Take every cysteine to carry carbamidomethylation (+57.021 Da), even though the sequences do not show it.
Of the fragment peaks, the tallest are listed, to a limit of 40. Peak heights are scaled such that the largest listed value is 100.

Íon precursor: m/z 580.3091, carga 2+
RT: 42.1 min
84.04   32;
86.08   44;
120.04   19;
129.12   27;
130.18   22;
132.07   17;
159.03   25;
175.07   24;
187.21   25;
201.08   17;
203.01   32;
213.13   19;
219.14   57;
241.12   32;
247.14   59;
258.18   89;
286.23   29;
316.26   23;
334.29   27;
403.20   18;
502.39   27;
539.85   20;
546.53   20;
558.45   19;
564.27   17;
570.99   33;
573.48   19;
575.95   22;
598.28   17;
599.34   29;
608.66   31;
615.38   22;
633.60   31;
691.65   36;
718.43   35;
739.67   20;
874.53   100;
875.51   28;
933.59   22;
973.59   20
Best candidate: WVGVSEVANAK
Posterior probability: 99%
Other possibilities: none in contention
Calculated monoisotopic mass: 1158.6033 Da | Mass error: +0.3 ppm | Matched intensity: 35% | Bonds covered: 6 of 10 | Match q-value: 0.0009 | From protein: Uncharacterized protein (TGME49_228150, S8F1C5) | Organism: Toxoplasma gondii | Order not shown by the fragments: G3-V4, A8-K11
What each peak is: y9 at 874.53, a2 at 258.18, y7 at 718.43, parent-18^2+ at 570.99, b2 at 286.23, y9 M+1 at 875.51, y5 at 502.39, y1-18 at 129.12, y6^2+ at 316.26, y10 at 973.59, y4 at 403.20

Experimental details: Organism of origin: Toxoplasma gondii. Protease for the digest: trypsin. Acquired on Orbitrap Eclipse. The fragment scans are low resolution (about ±0.5 m/z).